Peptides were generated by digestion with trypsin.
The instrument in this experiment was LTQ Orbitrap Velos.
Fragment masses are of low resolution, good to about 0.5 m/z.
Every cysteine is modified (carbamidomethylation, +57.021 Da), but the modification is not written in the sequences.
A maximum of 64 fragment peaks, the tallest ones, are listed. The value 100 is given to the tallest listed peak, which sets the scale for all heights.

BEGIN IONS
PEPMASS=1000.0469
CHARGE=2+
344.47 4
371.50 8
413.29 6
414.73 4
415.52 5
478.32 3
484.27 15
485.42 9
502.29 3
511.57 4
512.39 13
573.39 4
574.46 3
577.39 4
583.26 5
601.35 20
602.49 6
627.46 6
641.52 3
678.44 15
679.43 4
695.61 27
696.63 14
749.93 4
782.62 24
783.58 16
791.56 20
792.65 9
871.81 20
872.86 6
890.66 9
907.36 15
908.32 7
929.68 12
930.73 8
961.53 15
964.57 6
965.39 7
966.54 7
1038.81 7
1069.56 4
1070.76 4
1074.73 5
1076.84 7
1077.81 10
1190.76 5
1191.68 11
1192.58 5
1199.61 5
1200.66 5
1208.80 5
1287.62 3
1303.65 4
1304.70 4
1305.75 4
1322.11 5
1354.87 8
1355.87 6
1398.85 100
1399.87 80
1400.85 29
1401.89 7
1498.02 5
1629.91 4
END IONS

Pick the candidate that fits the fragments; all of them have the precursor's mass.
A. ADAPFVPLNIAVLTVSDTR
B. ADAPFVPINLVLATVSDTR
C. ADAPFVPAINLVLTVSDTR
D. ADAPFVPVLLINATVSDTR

A; ADAPFVPLNIAVLTVSDTR. Matched b and y ions: 18 for A, 15 for B, 15 for C and 12 for D.

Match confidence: near certain, 99%
Annotation:
478.32 y4
484.27 b5-H2O
502.29 b5
573.39 a6
577.39 y5
583.26 b6-H2O
601.35 b6
602.49 b6 M+1
678.44 y6
679.43 y6 M+1
791.56 y7
792.65 y7 M+1
871.81 y16 2+
890.66 y8
907.36 y17 2+ or b9-H2O
961.53 y9
964.57 y18 2+
1038.81 b10
1074.73 y10
1190.76 b12-H2O
1191.68 b12-NH3
1192.58 b12-NH3 M+1
1208.80 b12
1304.70 b13-NH3
1305.75 b13-NH3 M+1
1398.85 y13
1399.87 y13 M+1
1498.02 y14